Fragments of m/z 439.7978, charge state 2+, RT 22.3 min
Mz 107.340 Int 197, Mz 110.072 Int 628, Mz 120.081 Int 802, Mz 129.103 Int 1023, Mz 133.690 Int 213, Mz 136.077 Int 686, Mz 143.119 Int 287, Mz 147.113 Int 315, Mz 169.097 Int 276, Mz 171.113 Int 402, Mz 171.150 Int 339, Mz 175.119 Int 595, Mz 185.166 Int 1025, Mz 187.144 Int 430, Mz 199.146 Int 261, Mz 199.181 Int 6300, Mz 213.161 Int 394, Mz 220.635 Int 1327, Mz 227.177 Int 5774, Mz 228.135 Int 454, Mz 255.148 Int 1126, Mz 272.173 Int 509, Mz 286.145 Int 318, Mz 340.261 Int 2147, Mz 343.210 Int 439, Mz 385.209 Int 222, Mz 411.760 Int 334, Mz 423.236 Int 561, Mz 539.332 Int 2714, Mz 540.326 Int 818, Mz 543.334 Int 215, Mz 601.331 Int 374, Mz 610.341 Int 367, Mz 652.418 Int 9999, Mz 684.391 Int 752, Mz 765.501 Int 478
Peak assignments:
175.119: y1
272.173: y2
343.210: y3
220.635: y4²⁺
539.332: y5
652.418: y6
765.501: y7
227.177: b2
340.261: b3
255.148: y2-NH3
423.236: y4-NH3
199.181: a2
169.097: internal PA
185.166: internal LV-CO
213.161: internal LV
Likeliest peptide: LILVPAPR, confident
Modified residues: none | Elemental formula: C42H75N11O9 | Precursor mass error: +7.0 ppm | Share of listed intensity explained: 78% | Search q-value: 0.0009 | Protein match: Restriction endonuclease type II-like (DEACI_1075, A0A8S0WEW8) | Protein positions: 33-40 | Taxon: Acididesulfobacillus acetoxydans | Residues whose order the peaks leave open: none

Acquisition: The analysed material came from Acididesulfobacillus acetoxydans. The sample: strain: DSM 29876; material: cells; medium: anoxic basal medium with glycerol and yeast extract; time: mid-exponential phase; treatment: sulfate as electron acceptor (20 mM sulfate). enzyme=trypsin. Data were collected with HCD fragmentation on Orbitrap Exploris 480.